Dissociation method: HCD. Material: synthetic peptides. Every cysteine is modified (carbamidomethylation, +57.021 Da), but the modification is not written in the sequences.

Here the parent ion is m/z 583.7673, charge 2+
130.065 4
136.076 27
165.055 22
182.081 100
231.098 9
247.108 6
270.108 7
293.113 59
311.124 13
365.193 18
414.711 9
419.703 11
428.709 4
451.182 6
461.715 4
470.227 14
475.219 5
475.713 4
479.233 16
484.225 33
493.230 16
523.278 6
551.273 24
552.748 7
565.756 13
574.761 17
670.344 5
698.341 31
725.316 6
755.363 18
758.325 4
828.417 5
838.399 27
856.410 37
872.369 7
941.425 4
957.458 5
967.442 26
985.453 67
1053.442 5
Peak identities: 136.076: imm. Y, 182.081: y1, 231.098: internal-TE, 293.113: y2-H2O, 311.124: y2, 365.193: b3, 419.703: b7-H2O++, 428.709: b7++, 451.182: y4-H2O, 484.225: b8-H2O++, 493.230: b8++, 523.278: a4, 551.273: b4, 574.761: prec-H2O++, 670.344: a5, 698.341: b5, 755.363: b6, 828.417: a7, 838.399: b7-H2O, 856.410: b7, 957.458: a8, 967.442: b8-H2O, 985.453: b8, 1053.442: y8
Suggested sequence: INHWFGTEY
Confidence in the match: 99%
Elemental formula: C56H71N13O15
Calculated monoisotopic mass: 1165.5193 Da
Mass error: +0.7 ppm
Matched intensity: 81%